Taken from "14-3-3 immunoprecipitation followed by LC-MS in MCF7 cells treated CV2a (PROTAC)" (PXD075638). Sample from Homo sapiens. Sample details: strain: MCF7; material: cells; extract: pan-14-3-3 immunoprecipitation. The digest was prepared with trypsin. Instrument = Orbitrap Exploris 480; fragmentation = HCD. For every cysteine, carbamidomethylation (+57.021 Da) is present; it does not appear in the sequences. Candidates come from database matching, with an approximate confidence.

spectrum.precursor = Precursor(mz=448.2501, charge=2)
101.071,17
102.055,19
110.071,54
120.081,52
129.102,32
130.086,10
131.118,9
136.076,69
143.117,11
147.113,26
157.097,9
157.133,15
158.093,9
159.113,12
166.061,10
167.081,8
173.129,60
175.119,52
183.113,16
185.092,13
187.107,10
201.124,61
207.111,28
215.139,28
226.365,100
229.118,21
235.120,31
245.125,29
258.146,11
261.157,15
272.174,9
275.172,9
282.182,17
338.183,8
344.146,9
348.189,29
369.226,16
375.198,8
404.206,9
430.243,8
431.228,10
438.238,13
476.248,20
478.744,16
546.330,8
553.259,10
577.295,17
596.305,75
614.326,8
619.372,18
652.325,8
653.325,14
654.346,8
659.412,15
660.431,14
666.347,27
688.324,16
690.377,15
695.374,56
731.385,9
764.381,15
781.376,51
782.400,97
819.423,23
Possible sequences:
1. LSVFTSNK 99%
Formula: C40H66N10O13; Mass error: +5.1 ppm; Share of listed intensity explained: 36%; Cleavages seen: 6 of 7; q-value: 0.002; From protein: Intermembrane lipid transfer protein VPS13D (VPS13D, Q5THJ4); Position in protein: 3997-4004; Measured neutral mass: 894.486 Da
Marked peaks:
101.071,17 n/a
102.055,19 n/a
110.071,54 n/a
120.081,52 imm(F)
129.102,32 y1-H2O
130.086,10 y1-NH3
131.118,9 n/a
136.076,69 n/a
143.117,11 n/a
147.113,26 y1
157.097,9 n/a
157.133,15 n/a
158.093,9 n/a
159.113,12 n/a
166.061,10 n/a
167.081,8 n/a
173.129,60 a2
175.119,52 n/a
183.113,16 b2-H2O
185.092,13 n/a
187.107,10 n/a
201.124,61 b2
207.111,28 n/a
215.139,28 n/a
226.365,100 n/a
229.118,21 n/a
235.120,31 n/a
245.125,29 n/a
258.146,11 n/a
261.157,15 y2
272.174,9 n/a
275.172,9 n/a
282.182,17 b3-H2O
338.183,8 n/a
344.146,9 n/a
348.189,29 y3
369.226,16 n/a
375.198,8 n/a
404.206,9 n/a
430.243,8 n/a
431.228,10 y4-H2O
438.238,13 n/a
476.248,20 n/a
478.744,16 n/a
546.330,8 n/a
553.259,10 n/a
577.295,17 n/a
596.305,75 y5
614.326,8 n/a
619.372,18 n/a
652.325,8 n/a
653.325,14 n/a
654.346,8 n/a
659.412,15 n/a
660.431,14 n/a
666.347,27 n/a
688.324,16 n/a
690.377,15 n/a
695.374,56 y6
731.385,9 n/a
764.381,15 n/a
781.376,51 n/a
782.400,97 y7
819.423,23 n/a